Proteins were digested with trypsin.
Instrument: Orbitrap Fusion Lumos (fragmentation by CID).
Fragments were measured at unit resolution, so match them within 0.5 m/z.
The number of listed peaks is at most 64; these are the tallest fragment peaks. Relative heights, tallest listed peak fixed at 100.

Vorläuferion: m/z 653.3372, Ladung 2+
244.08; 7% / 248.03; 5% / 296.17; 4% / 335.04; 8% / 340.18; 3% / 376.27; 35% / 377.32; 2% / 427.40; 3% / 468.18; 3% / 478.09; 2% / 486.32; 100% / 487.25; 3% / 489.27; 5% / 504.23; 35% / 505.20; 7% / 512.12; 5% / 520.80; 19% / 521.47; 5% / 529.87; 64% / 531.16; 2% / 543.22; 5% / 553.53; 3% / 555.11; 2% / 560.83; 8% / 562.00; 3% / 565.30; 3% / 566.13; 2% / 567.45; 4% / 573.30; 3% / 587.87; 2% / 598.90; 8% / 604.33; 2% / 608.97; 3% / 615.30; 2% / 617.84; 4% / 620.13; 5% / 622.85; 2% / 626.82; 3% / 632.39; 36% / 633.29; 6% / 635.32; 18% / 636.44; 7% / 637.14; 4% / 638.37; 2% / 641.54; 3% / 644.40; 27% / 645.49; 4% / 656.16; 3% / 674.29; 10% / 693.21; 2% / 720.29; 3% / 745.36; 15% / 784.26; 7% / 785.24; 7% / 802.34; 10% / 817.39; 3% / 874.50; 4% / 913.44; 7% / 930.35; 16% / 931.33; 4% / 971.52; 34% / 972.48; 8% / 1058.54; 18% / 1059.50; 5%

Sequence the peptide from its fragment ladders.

At charge 2+, a precursor m/z of 653.3372 gives a neutral mass of 1304.660 Da.

y ladder (C-terminus first), start = water + proton (19.018):
y1 376.27: +357.25 = K(+229.16)
y2 504.23: +127.96 = Q
y3 632.39: +128.16 = Q
y4 745.36: +112.97 = L/I
y5 874.50: +129.14 = E
y6 971.52: +97.02 = P
y7 1058.54: +87.02 = S
What remains between the final y ion and the whole peptide (MH+)? 247.13 = tentatively C(+57.02) + S, order unknown

Starting from a proton (1.007), the b series reads from the N-terminus:
b2 248.03: +247.02 = tentatively C(+57.02) + S, order unknown
b3 335.04: +87.01 = S
b? 674.29: +339.25 = unidentified residues
b? 802.34: +128.05 = Q
b? 930.35: +128.01 = Q
The last b ion falls 357.31 short of MH+ minus water, which corresponds to K(+229.16)

Result: <gap 247.02>SPELQQK[TMT6plex], incomplete where a mass is shown. I and L are not distinguished.

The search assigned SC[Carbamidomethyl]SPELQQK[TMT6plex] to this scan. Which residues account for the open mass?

247.02 = SC[Carbamidomethyl] (calculated 247.063)
Total: 1304.660 Da calculated, 1304.660 Da from the precursor.

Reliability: secure, 99%
What each peak is: y2-H2O or y6(2+) 486.32; y7(2+) 529.87; y3 632.39; y2 504.23; y1 376.27; y6 971.52; prec-H2O(2+) 644.40; y7-H2O(2+) 520.80; y7 1058.54; b8 930.35; y4 745.36; b7 802.34; b6 674.29; y6 M+1 972.48; b3 335.04; b7-NH3 785.24; y2 M+1 505.20; b7-H2O 784.26; y3 M+1 633.29; y7 M+1 1059.50; b2 248.03; b5-H2O 543.22; b8 M+1 931.33; y5 874.50; b6-H2O 656.16; y3-NH3 615.30; y1 M+1 377.32